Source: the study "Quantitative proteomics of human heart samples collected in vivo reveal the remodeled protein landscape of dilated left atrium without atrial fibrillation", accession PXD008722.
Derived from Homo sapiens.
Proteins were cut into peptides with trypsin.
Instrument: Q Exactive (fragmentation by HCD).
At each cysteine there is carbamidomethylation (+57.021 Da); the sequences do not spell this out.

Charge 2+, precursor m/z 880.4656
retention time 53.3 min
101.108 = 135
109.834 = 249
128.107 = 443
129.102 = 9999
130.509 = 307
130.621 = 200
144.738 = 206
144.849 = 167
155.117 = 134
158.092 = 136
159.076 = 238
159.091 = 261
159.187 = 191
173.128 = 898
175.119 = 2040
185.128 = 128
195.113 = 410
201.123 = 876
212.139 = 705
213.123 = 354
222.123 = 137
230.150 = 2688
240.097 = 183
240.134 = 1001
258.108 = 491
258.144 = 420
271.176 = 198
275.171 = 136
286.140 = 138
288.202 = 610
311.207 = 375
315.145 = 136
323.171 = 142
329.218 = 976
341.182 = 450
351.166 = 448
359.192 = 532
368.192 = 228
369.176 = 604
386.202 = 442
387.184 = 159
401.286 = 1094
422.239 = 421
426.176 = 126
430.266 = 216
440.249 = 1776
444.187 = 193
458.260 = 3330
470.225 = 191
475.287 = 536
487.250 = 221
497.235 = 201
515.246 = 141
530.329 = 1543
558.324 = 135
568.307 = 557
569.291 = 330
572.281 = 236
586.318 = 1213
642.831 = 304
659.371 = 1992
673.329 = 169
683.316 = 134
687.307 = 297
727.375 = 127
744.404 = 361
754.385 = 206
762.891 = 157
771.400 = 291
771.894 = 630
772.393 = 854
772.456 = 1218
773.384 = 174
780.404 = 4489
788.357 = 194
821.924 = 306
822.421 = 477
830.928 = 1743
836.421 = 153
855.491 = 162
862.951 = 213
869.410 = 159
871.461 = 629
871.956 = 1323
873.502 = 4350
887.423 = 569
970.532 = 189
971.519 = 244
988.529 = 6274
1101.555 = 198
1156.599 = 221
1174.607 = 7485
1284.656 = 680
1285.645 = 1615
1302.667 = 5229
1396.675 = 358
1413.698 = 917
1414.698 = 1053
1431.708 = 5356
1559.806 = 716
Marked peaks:
- y1 +R, 175.119
- y2 +I, 288.202
- y3 +L, 401.286
- y4 +E, 530.329
- y5 +E, 659.371
- y6 +I, 772.456
- y7 +T, 873.502
- y8 +D, 988.529
- y9 +W, 1174.607
- y10 +Q, 1302.667
- y11 +E, 1431.708
- y12 +K, 1559.806
- y12++, 780.404
- y13++ +T, 830.928
- b2 +VT, 201.123
- b3 +K, 329.218
- b4 +E, 458.260
- b5 +Q, 586.318
- b6 +W, 772.393
- b7 +D, 887.423
- b9 +TI, 1101.555
- y1-NH3, 158.092
- y2-NH3, 271.176
- y7-H2O, 855.491
- y9-H2O, 1156.599
- y10-H2O, 1284.656
- y10-NH3, 1285.645
- y10-H2O++, 642.831
- y11-H2O, 1413.698
- y12-H2O++, 771.400
- y12-NH3++, 771.894
- y13-H2O++, 821.924
- y13-NH3++, 822.421
- b3-H2O, 311.207
- b4-H2O, 440.249
- b5-H2O, 568.307
- b5-NH3, 569.291
- b6-H2O, 754.385
- b7-H2O, 869.410
- a2, 173.128
- a4, 430.266
- a5, 558.324
- a6, 744.404
- parent-H2O++, 871.461
- parent-NH3++, 871.956
- internal TK-H2O, 212.139
- internal TK, 230.150
- internal EQ-H2O, 240.097
- internal KE-H2O, 240.134
- internal EQ, 258.108
- internal KE, 258.144
- internal QW, 315.145
- internal TKE-H2O, 341.182
- internal TKE, 359.192
- internal KEQ-H2O, 368.192
- internal KEQ, 386.202
- internal EQW-H2O, 426.176
- internal EQW, 444.187
- internal TKEQ, 487.250
- internal KEQW, 572.281
- imm. K, 101.108
- imm. W, 159.091
- y11-H2O isotope, 1414.698
Candidate: VTKEQWDTIEELIR, secure
Intensity explained: 80%
Cleavages seen: 13 of 13
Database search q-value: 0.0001
Source protein: 2,4-dienoyl-CoA reductase [(3E)-enoyl-CoA-producing], mitochondrial (DECR1, Q16698)
Position in protein: 317-330
Protein's organism: Homo sapiens